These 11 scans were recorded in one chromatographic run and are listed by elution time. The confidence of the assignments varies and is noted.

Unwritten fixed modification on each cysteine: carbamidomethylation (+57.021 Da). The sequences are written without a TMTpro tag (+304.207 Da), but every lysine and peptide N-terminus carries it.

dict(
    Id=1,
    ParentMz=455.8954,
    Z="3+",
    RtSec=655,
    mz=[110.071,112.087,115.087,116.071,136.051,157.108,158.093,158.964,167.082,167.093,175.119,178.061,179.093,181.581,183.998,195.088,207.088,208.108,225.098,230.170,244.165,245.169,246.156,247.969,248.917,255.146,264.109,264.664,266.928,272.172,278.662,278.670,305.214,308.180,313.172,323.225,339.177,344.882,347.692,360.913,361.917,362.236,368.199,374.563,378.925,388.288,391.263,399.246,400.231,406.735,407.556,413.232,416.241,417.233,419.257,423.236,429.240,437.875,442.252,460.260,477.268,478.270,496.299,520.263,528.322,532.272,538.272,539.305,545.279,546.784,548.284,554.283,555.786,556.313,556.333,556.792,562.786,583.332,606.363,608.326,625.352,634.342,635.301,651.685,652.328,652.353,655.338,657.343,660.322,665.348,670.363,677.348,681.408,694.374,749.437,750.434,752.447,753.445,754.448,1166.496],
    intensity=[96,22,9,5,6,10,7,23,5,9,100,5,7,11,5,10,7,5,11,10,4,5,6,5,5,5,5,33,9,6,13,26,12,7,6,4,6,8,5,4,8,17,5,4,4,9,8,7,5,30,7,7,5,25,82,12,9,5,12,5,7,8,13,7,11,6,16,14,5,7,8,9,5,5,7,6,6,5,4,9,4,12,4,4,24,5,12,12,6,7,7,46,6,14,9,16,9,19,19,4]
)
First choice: GGHSS(ph)PQRR
Chance of being right: 70%
Other possibilities: GGHS(ph)SPQRR (confidence 25%)
Same sequence; the site is what is uncertain.
Annotated peaks, assuming the first:
m/z 110.071: immonium H
m/z 112.087: immonium R-17
m/z 157.108: y1-18
m/z 158.093: y1-17
m/z 175.119: y1
m/z 278.662: b3^2+
m/z 278.670: y4^2+
m/z 305.214: intact tag
m/z 313.172: b4-18^2+
m/z 362.236: b1
m/z 391.263: a2
m/z 419.257: b2
m/z 423.236: parent-98^3+
m/z 442.252: y3-17
m/z 528.322: a3
m/z 539.305: y4-17
m/z 556.313: b3
m/z 556.333: y4
m/z 625.352: y5-98

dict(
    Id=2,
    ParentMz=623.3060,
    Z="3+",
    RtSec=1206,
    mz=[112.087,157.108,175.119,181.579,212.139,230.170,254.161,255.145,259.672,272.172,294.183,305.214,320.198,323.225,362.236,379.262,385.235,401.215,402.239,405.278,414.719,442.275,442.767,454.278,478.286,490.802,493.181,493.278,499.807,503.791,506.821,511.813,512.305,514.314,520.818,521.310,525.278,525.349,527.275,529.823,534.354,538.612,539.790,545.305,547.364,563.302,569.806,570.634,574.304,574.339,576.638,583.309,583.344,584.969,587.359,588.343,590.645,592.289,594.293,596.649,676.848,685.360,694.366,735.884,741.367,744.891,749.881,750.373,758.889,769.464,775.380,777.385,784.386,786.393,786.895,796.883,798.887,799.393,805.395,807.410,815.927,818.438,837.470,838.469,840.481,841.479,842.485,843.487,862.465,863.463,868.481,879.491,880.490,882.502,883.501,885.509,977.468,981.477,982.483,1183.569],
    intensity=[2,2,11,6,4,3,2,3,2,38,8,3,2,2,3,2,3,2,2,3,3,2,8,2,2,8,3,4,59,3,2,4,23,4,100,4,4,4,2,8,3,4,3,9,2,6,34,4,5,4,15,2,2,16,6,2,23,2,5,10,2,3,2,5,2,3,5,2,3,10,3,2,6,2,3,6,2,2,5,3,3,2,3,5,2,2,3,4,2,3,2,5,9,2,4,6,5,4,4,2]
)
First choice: RGS(ph)PEEAAEREPR
Chance of being right: 99%
Residues the ladder does not order: R1-G2, P4-E6, A7-R10
Annotated peaks:
m/z 112.087: immonium R-17
m/z 157.108: y1-18
m/z 175.119: y1
m/z 254.161: y2-18
m/z 255.145: y2-17
m/z 259.672: b2^2+
m/z 272.172: y2
m/z 294.183: b3-98^2+
m/z 305.214: intact tag
m/z 401.215: y3
m/z 414.719: y7^2+
m/z 587.359: b3-98
m/z 590.645: parent-98^3+
m/z 592.289: y10^2+
m/z 685.360: b10-98^2+
m/z 749.881: b11-98^2+
m/z 1183.569: y10

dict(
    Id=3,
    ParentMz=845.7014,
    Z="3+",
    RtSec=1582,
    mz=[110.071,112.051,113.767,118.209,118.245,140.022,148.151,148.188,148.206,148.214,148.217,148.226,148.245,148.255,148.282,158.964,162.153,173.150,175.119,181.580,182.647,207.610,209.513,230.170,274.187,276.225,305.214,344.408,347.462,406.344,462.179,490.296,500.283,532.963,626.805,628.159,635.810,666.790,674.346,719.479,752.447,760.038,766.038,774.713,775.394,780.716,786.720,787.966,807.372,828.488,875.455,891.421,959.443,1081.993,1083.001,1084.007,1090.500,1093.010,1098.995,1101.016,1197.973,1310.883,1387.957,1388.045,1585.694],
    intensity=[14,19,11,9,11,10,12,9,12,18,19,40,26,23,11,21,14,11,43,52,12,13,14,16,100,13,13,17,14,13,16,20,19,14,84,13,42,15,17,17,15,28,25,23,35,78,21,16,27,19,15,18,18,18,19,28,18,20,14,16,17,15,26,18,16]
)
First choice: GQS(ph)QTSPDHRS(ph)DTSSPEVR
Chance of being right: 50%
Other possibilities: GQSQTS(ph)PDHRS(ph)DTSSPEVR (confidence 25%); GQSQT(ph)SPDHRS(ph)DTSSPEVR (confidence 15%)
Same sequence; the site is what is uncertain.
Annotated peaks, assuming the first:
m/z 110.071: immonium H
m/z 175.119: y1
m/z 274.187: y2
m/z 305.214: intact tag
m/z 490.296: b2
m/z 500.283: y4
m/z 626.805: y11-98^2+
m/z 666.790: y11-18^2+
m/z 674.346: y6
m/z 775.394: y7
m/z 875.455: b6-98
m/z 959.443: y9-98

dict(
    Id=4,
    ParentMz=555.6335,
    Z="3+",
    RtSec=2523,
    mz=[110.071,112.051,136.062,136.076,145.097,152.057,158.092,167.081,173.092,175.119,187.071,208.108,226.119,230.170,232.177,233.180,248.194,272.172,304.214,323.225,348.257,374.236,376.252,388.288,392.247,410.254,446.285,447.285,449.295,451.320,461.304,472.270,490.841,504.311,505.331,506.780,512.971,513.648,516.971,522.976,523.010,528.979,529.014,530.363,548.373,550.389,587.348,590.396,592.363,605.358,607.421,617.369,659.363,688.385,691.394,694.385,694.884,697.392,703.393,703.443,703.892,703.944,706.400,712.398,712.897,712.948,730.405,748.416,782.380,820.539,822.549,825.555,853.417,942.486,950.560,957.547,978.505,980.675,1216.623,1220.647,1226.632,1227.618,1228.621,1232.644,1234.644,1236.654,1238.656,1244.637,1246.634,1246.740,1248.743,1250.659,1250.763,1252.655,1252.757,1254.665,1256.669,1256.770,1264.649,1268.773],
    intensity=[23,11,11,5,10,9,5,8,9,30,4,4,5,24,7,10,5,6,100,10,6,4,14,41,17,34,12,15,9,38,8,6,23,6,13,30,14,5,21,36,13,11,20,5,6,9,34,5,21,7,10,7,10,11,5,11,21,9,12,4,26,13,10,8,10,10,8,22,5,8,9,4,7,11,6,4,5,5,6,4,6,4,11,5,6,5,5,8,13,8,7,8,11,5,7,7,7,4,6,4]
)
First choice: SLSSS(ph)PDKR
Chance of being right: 85%
Other possibilities: SLSS(ph)SPDKR (confidence 10%)
Same sequence; the site is what is uncertain.
Residues the ladder does not order: S4-S5, P6-D7
Annotated peaks, assuming the first:
m/z 158.092: y1-17
m/z 175.119: y1
m/z 304.214: y2^2+
m/z 392.247: b1
m/z 410.254: y4^2+
m/z 505.331: b2
m/z 522.976: parent-98^3+
m/z 590.396: y2-17
m/z 592.363: b3
m/z 607.421: y2
m/z 748.416: b5-98

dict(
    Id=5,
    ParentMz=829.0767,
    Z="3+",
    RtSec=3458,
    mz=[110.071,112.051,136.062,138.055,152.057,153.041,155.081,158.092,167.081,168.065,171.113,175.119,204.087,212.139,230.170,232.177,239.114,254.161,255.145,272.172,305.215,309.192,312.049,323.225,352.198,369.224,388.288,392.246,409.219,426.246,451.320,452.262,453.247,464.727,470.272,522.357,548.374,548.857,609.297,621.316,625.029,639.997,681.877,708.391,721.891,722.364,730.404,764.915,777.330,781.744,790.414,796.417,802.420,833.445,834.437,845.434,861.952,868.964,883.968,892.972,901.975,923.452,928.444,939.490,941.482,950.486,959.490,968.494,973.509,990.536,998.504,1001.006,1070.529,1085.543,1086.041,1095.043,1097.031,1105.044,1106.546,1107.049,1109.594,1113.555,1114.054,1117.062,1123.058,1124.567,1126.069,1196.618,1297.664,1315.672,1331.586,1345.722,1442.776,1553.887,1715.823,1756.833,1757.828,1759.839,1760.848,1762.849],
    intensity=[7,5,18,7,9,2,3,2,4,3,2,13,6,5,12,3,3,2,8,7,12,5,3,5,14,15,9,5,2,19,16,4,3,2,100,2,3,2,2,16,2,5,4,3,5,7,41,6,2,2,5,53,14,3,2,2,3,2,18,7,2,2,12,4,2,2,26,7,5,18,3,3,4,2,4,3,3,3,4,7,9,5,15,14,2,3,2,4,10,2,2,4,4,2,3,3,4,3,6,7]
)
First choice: SGGDTHS(ph)PPRGLGPSIDTPPR
Chance of being right: 99%
Residues the ladder does not order: G2-D4, H6-S7, P9-R10, G11-L12, G13-D17
Annotated peaks:
m/z 110.071: immonium H
m/z 155.081: internal GP
m/z 158.092: y1-17
m/z 171.113: internal GL
m/z 175.119: y1
m/z 239.114: internal TH
m/z 254.161: y2-18
m/z 255.145: y2-17
m/z 272.172: y2
m/z 305.215: intact tag
m/z 352.198: y3-17
m/z 369.224: y3
m/z 392.246: b1
m/z 452.262: y4-18
m/z 453.247: y4-17
m/z 464.727: b7-98^2+
m/z 470.272: y4
m/z 621.316: b4
m/z 681.877: y13^2+
m/z 721.891: y14-17^2+
m/z 722.364: b5
m/z 730.404: y14^2+
m/z 764.915: y15-98^2+
m/z 796.417: parent-98^3+
m/z 833.445: y16-98^2+
m/z 845.434: b15-98^2+
m/z 883.968: y17-98^2+
m/z 901.975: b16-98^2+
m/z 928.444: b7-98
m/z 939.490: y9
m/z 941.482: y18-98^2+
m/z 959.490: b17-98^2+
m/z 998.504: y20-98^2+
m/z 1109.594: y11
m/z 1345.722: y13-17
m/z 1442.776: y14-17

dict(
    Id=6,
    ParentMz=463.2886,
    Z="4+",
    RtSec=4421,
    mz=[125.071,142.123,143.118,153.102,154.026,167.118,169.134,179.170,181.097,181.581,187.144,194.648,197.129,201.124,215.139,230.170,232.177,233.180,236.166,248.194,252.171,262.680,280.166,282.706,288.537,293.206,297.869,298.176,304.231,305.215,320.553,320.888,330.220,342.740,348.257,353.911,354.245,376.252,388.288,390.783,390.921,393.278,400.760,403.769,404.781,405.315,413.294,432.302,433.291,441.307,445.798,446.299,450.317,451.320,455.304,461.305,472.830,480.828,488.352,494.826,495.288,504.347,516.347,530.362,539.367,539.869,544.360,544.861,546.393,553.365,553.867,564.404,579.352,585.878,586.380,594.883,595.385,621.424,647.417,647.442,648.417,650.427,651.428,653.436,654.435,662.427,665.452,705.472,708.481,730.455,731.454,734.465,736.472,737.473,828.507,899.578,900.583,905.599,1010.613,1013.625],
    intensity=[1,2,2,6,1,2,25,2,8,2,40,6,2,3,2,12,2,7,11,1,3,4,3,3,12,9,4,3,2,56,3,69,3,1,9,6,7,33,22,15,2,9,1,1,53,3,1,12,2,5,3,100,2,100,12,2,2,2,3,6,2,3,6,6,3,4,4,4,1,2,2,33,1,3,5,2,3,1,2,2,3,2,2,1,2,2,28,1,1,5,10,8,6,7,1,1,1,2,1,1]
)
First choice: AKT(ph)PVTLK
Chance of being right: 99%
Residues the ladder does not order: P4-V5
Annotated peaks:
m/z 169.134: internal PV-28
m/z 187.144: internal TL-28
m/z 197.129: internal PV
m/z 201.124: internal VT
m/z 215.139: internal TL
m/z 280.166: internal PVT-18
m/z 282.706: y2^2+
m/z 298.176: internal PVT
m/z 305.215: intact tag
m/z 348.257: a1
m/z 376.252: b1
m/z 404.781: b2^2+
m/z 446.299: b3-98^2+
m/z 451.320: y1
m/z 494.826: b4-98^2+
m/z 495.288: b3^2+
m/z 544.360: b5-98^2+
m/z 544.861: b5-98^2+ iso1
m/z 546.393: y2-18
m/z 564.404: y2
m/z 594.883: b6-98^2+
m/z 595.385: b6-98^2+ iso1
m/z 647.442: y3-18
m/z 651.428: b7-98^2+
m/z 665.452: y3

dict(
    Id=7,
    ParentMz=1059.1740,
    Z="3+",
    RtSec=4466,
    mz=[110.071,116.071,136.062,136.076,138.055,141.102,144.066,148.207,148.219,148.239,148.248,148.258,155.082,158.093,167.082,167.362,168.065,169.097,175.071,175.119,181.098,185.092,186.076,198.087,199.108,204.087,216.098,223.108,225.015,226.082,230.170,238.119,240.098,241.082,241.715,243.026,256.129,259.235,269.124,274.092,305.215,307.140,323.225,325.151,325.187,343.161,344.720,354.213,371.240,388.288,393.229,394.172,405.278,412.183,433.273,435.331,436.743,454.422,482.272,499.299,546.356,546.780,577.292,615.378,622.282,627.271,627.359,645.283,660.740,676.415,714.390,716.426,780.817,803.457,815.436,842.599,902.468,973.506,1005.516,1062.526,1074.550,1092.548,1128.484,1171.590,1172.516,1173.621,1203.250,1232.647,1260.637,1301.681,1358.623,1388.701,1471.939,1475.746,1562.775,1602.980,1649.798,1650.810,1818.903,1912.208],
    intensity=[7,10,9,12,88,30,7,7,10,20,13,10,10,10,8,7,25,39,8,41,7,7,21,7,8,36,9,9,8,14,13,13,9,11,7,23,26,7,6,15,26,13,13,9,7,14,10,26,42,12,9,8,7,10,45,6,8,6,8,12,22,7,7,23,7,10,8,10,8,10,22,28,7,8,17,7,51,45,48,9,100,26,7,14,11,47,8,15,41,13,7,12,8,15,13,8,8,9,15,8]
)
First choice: QLS(ph)TSSDSPAPASSSSQVTASTSQQPVR
Chance of being right: 65%
Other possibilities: QLSTS(ph)SDSPAPASSSSQVTASTSQQPVR (confidence 10%); QLST(ph)SSDSPAPASSSSQVTASTSQQPVR (confidence 10%); QLSTSS(ph)DSPAPASSSSQVTASTSQQPVR (confidence 10%)
Same sequence; the site is what is uncertain.
Annotated peaks, assuming the first:
m/z 141.102: internal PA-28
m/z 158.093: y1-17
m/z 167.082: internal SP-18
m/z 169.097: internal PA
m/z 175.071: internal SS
m/z 175.119: y1
m/z 185.092: internal SP
m/z 198.087: internal SQ-18
m/z 216.098: internal SQ
m/z 238.119: internal SPA-18
m/z 256.129: internal SPA
m/z 305.215: intact tag
m/z 325.187: internal QPV
m/z 343.161: internal PASS
m/z 354.213: y3-17
m/z 371.240: y3
m/z 405.278: a1
m/z 433.273: b1
m/z 482.272: y4-17
m/z 499.299: y4
m/z 546.356: b2
m/z 615.378: b3-98
m/z 627.359: y5
m/z 714.390: y6
m/z 716.426: b4-98
m/z 803.457: b5-98
m/z 815.436: y7
m/z 902.468: y8
m/z 973.506: y9
m/z 1005.516: b7-98
m/z 1074.550: y10
m/z 1092.548: b8-98
m/z 1172.516: b8-18
m/z 1173.621: y11
m/z 1260.637: b10-98
m/z 1301.681: y12
m/z 1358.623: b10
m/z 1388.701: y13
m/z 1475.746: y14
m/z 1562.775: y15
m/z 1649.798: y16
m/z 1650.810: y16 iso1

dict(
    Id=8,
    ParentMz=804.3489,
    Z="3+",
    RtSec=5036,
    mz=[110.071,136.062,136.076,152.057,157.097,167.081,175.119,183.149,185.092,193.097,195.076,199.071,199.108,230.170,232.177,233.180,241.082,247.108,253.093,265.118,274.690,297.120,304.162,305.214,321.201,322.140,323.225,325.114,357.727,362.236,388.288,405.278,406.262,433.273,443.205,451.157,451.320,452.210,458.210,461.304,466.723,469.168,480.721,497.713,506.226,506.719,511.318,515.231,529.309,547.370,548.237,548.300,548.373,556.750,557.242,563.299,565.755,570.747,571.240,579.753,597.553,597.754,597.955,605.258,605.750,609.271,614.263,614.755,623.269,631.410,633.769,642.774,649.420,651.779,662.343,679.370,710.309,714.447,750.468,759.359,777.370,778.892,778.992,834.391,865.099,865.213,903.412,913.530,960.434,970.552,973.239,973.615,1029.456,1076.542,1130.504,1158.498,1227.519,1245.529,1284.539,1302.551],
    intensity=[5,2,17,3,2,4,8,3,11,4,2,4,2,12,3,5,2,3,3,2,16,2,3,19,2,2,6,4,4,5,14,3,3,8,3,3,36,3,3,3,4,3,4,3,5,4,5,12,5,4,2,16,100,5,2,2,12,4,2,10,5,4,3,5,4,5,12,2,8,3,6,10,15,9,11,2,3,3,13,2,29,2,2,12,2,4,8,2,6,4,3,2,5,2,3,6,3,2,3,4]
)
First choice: GADNDGS(ph)GSES(ph)GYTTPK
Chance of being right: 60%
Other possibilities: GADNDGS(ph)GS(ph)ESGYTTPK (confidence 40%)
Same sequence; the site is what is uncertain.
Annotated peaks, assuming the first:
m/z 136.076: immonium Y
m/z 199.108: internal TP
m/z 247.108: internal YT-18
m/z 265.118: internal YT
m/z 274.690: y2^2+
m/z 305.214: intact tag
m/z 322.140: internal GYT
m/z 362.236: b1
m/z 405.278: a2
m/z 433.273: b2
m/z 451.320: y1
m/z 548.300: b3
m/z 548.373: y2
m/z 631.410: y3-18
m/z 649.420: y3
m/z 662.343: b4
m/z 750.468: y4
m/z 759.359: b5-18
m/z 777.370: b5
m/z 834.391: b6
m/z 903.412: b7-98
m/z 913.530: y5
m/z 960.434: b8-98
m/z 970.552: y6

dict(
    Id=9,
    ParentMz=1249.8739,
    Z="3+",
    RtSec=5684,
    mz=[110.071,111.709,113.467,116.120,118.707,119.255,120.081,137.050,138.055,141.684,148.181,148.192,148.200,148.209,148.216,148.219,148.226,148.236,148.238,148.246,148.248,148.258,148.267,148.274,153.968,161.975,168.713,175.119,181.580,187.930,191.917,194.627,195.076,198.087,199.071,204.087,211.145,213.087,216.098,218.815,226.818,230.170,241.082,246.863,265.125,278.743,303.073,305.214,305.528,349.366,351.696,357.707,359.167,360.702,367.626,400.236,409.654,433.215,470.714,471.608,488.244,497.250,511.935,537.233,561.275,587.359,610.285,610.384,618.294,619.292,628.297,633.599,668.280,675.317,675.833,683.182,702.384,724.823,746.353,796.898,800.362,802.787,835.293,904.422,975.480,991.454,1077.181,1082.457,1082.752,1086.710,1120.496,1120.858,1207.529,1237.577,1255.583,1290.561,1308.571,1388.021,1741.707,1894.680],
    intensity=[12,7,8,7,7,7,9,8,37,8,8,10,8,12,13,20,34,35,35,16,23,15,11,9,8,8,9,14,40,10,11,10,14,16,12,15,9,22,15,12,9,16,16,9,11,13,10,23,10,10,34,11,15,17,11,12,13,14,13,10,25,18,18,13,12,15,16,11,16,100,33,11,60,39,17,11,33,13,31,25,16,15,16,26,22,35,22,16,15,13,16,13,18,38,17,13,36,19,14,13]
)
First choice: RGS(ph)DASDFDLLETQSACSDTSESSAAGGQGNSR
Chance of being right: 90%
Other possibilities: RGSDAS(ph)DFDLLETQSACSDTSESSAAGGQGNSR (confidence 10%)
Same sequence; the site is what is uncertain.
Residues the ladder does not order: R1-D4, A5-D7, F8-D9, L11-S15, A16-D19, S24-A25, G30-S32
Annotated peaks, assuming the first:
m/z 120.081: immonium F
m/z 175.119: y1
m/z 198.087: internal QS-18
m/z 216.098: internal QS
m/z 305.214: intact tag
m/z 351.696: b4-98^2+
m/z 359.167: y3-17
m/z 433.215: y4
m/z 470.714: b6-18^2+
m/z 488.244: b7-98^2+
m/z 537.233: b7^2+
m/z 561.275: y5
m/z 587.359: b3-98
m/z 618.294: y6
m/z 619.292: b9-98^2+
m/z 668.280: b9^2+
m/z 675.317: y7
m/z 675.833: b10-98^2+
m/z 702.384: b4-98
m/z 724.823: b10^2+
m/z 746.353: y8
m/z 796.898: b12-98^2+
m/z 800.362: b4
m/z 904.422: y10
m/z 975.480: b7-98
m/z 991.454: y11
m/z 1120.496: y12
m/z 1207.529: y13
m/z 1237.577: b9-98
m/z 1290.561: y14-18
m/z 1308.571: y14
m/z 1741.707: y18

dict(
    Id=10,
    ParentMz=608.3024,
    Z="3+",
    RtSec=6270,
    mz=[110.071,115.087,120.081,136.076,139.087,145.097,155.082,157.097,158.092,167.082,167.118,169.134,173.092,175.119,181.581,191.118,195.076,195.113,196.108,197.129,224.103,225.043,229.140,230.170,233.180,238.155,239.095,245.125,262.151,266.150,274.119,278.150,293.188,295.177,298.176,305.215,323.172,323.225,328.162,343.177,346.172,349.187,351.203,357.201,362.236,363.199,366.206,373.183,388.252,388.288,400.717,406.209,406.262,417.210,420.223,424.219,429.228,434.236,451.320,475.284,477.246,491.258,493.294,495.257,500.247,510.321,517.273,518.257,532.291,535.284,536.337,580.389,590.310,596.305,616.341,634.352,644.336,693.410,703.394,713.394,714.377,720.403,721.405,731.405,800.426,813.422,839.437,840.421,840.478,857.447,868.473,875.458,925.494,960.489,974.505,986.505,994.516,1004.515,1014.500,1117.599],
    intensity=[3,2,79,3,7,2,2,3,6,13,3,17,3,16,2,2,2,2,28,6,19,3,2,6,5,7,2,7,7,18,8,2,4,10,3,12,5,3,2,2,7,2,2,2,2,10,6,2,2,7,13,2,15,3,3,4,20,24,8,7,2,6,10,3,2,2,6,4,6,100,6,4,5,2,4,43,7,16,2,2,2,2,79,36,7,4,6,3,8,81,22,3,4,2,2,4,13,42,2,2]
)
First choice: TSDIFGS(ph)PVTATSR
Chance of being right: 99%
Residues the ladder does not order: D3-I4
Annotated peaks:
m/z 120.081: immonium F
m/z 145.097: internal TA-28
m/z 155.082: internal TA-18
m/z 158.092: y1-17
m/z 169.134: internal PV-28
m/z 173.092: internal TA
m/z 175.119: y1
m/z 197.129: internal PV
m/z 245.125: y2-17
m/z 262.151: y2
m/z 298.176: internal PVT
m/z 305.215: intact tag
m/z 346.172: y3-17
m/z 357.201: y7-18^2+
m/z 363.199: y3
m/z 366.206: y7^2+
m/z 400.717: y8-98^2+
m/z 406.262: b1
m/z 417.210: y4-17
m/z 429.228: y9-98^2+
m/z 434.236: y4
m/z 475.284: b2-18
m/z 493.294: b2
m/z 517.273: y5-18
m/z 518.257: y5-17
m/z 535.284: y5
m/z 590.310: b3-18
m/z 616.341: y6-18
m/z 634.352: y6
m/z 693.410: a4
m/z 703.394: b4-18
m/z 713.394: y7-18
m/z 714.377: y7-17
m/z 721.405: b4
m/z 731.405: y7
m/z 800.426: y8-98
m/z 840.478: a5
m/z 857.447: y9-98
m/z 868.473: b5
m/z 925.494: b6
m/z 994.516: b7-98
m/z 1004.515: y10-98
m/z 1117.599: y11-98

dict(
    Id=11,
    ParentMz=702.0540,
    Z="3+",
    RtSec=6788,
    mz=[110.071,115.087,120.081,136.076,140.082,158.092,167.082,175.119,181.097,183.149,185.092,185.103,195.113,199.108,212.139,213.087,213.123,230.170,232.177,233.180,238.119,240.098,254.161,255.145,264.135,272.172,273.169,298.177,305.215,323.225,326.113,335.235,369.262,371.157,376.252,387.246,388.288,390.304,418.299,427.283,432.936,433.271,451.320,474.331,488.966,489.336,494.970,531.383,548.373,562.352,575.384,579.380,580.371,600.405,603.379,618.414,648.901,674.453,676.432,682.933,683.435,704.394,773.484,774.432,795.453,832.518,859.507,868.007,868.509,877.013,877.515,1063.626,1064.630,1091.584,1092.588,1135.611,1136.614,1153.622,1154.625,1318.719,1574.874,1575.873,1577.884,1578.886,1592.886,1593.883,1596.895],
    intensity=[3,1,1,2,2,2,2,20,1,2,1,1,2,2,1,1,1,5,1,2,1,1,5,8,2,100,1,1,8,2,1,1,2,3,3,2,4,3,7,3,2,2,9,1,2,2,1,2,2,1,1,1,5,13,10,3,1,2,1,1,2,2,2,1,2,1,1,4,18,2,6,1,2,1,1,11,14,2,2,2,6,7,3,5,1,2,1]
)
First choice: LLS(ph)PRPSLLTPTGDPR
Chance of being right: 70%
Other possibilities: LLSPRPSLLT(ph)PTGDPR (confidence 25%)
Same sequence; the site is what is uncertain.
Annotated peaks, assuming the first:
m/z 158.092: y1-17
m/z 167.082: internal PS-18
m/z 175.119: y1
m/z 181.097: internal TP-18
m/z 185.092: internal PS
m/z 199.108: internal TP
m/z 213.087: internal DP
m/z 254.161: y2-18
m/z 255.145: y2-17
m/z 264.135: y5-18^2+
m/z 272.172: y2
m/z 298.177: internal PSL
m/z 305.215: intact tag
m/z 371.157: internal PTGD
m/z 390.304: a1
m/z 418.299: b1
m/z 427.283: b5-98^2+
m/z 531.383: b2
m/z 600.405: b3-98
m/z 682.933: b10-98^2+
m/z 683.435: b10-98^2+ iso1
m/z 868.007: b14-98^2+
m/z 1135.611: b7
m/z 1136.614: b7 iso1
m/z 1153.622: y11
m/z 1154.625: y11 iso1

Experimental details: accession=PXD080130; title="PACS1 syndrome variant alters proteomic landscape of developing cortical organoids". Species: Homo sapiens. Organoids were sonicated and digested with trypsin on S-Traps, then labelled in five TMTpro 16-plexes with a pooled reference channel. Peptides were split for high-pH reverse-phase fractionation (8 fractions) and Fe-NTA phosphopeptide enrichment (5 fractions), then analysed on an Orbitrap Fusion Lumos. Sample conditions: material: cortical organoids. The peptides come from proteins digested with trypsin. The fragmentation method was HCD, and the measurements were made on Orbitrap Fusion Lumos.